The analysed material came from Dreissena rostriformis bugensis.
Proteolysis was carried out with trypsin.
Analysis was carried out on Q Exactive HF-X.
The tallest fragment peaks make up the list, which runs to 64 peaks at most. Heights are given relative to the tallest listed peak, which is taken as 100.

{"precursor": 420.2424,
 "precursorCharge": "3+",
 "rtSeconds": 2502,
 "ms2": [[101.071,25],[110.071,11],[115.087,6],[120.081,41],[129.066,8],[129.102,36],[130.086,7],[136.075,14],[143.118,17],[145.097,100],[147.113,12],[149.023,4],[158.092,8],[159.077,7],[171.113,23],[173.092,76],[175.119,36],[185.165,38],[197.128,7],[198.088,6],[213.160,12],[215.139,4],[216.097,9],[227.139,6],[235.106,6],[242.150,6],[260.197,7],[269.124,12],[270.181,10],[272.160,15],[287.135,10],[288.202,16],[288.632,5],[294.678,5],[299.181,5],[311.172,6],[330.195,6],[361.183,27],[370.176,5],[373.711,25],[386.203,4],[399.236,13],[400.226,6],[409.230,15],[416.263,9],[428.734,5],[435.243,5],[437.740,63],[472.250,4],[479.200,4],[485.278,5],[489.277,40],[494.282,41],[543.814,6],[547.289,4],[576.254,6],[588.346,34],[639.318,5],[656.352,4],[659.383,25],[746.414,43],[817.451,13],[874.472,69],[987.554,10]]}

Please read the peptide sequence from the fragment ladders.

Precursor m/z 420.2424, charge 3+, neutral mass 1257.705 Da.

y series, read from the C-terminus, starting from water plus a proton (19.018):
y1 175.119: +156.101 = R
y(n) 361.183: +186.064 = a gap (could be W, or A + D, or E + G, in either order)
y(n) 489.277: +128.094 = K
y(n) 588.346: +99.069 = V
y(n) 659.383: +71.037 = A
y(n) 746.414: +87.031 = S
y(n) 817.451: +71.037 = A
y(n) 874.472: +57.021 = G
y(n) 987.554: +113.082 = L/I
Step from the final y ion to the whole peptide (MH+): 271.16 = a gap (residues unknown)

For the b series, read from the N-terminus and start from a proton (1.007):
b2 173.092: +172.085 = a gap (could be A + T, in either order)
b3 272.160: +99.068 = V

The steps fix {172.085}VLGASAVK{186.064}R, where a mass stands for residues that they leave open. L stands for leucine or isoleucine, which have the same mass.

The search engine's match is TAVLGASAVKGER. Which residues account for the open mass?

Gap 172.085 -> TA (172.085)
Gap 186.064 -> GE (186.064)
The peptide's calculated mass is 1257.704 Da.

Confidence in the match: 99%
Ion assignments:
int(GA-CO): 101.07
int(GA): 129.07
int(AV-CO): 143.12
a2: 145.10
y1-NH3: 158.09
int(AS): 159.08
int(AV): 171.11
b2: 173.09
y1: 175.12
int(VL-CO): 185.17
int(GAS-H2O): 198.09
int(VL): 213.16
int(GAS): 216.10
int(LGA): 242.15
int(VLG): 270.18
b3: 272.16
y2-NH3: 287.14
y5²⁺: 294.68
y6²⁺: 330.20
y3: 361.18
y7²⁺: 373.71
y8-H2O²⁺: 400.23
y8²⁺: 409.23
y9-H2O²⁺: 428.73
y9²⁺: 437.74
y4-NH3: 472.25
y10-H2O²⁺: 485.28
y4: 489.28
y10²⁺: 494.28
y11²⁺: 543.81
y5: 588.35
y6: 659.38
y7: 746.41
y8: 817.45
y9: 874.47
y10: 987.55